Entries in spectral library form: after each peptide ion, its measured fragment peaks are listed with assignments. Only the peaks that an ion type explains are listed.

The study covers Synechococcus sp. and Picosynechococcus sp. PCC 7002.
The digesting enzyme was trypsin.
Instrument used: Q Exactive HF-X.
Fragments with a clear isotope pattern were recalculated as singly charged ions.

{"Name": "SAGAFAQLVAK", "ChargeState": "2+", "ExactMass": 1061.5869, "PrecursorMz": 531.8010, "peak_list": [[200.102, 1611, "int(AQ)"], [200.138, 602, "y2-H2O"], [214.154, 662, "int(QL-CO)"], [216.097, 10000, "b3"], [218.149, 3296, "y2"], [219.112, 1002, "int(AF)"], [242.147, 749, "int(QL)"], [259.139, 1552, "a4"], [276.133, 1155, "int(GAF)"], [287.135, 848, "b4"], [313.187, 1794, "int(AQL)"], [317.218, 2306, "y3"], [347.170, 3611, "int(FAQ)"], [412.254, 1000, "int(AQLV)"], [430.301, 1646, "y4"], [460.253, 1580, "int(FAQL)"], [558.357, 1445, "y5"], [629.393, 5845, "y6"], [776.468, 5327, "y7"], [847.497, 875, "y8"], [904.523, 3826, "y9"]]}
Match probability: 99%